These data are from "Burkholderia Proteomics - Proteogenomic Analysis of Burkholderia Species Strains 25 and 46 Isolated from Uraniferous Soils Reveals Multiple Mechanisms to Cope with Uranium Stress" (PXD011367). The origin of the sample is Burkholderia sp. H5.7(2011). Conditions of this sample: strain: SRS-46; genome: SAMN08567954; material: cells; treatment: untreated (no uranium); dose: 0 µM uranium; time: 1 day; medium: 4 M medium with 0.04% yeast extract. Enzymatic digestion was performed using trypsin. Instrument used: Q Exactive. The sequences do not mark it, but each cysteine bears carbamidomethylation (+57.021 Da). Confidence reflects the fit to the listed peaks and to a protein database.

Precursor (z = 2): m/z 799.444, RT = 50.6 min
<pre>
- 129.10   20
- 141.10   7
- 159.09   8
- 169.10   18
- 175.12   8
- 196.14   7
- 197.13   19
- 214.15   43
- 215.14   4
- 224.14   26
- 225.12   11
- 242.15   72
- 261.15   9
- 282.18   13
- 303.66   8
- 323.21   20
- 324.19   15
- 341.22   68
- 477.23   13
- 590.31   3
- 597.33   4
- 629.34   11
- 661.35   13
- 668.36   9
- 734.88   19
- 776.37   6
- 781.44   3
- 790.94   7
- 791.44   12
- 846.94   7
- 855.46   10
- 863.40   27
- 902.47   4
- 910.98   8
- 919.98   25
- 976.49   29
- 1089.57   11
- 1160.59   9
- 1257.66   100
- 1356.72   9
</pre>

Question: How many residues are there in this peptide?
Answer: Residue count: 15.

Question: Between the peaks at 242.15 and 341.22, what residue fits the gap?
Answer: gap=99.07; residue=valine (V); residue mass=99.07

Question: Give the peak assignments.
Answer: {"y1-H2O": 129.10, "int. PA-CO": 141.10, "int. PA": 169.10, "int. VP": 197.13, "a2": 214.15, "b2-H2O": 224.14, "b2-NH3": 225.12, "b2": 242.15, "y2": 261.15, "int. PAI": 282.18, "b3-H2O": 323.21, "b3-NH3": 324.19, "b3": 341.22, "y4": 477.23, "y5": 590.31, "y12(2+)": 629.34, "y6": 661.35, "y7": 776.37, "y8": 863.40, "y9": 976.49, "y10": 1089.57, "y12": 1257.66, "y13": 1356.72}

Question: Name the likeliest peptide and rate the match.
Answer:
#1 QLVPAILSDALSENK, 99%

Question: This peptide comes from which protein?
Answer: DUF2059 domain-containing protein (VL15_26780, A0A0J5WEB7, Burkholderia cepacia), residues 72 to 86; number of other genes with the same peptide: 6.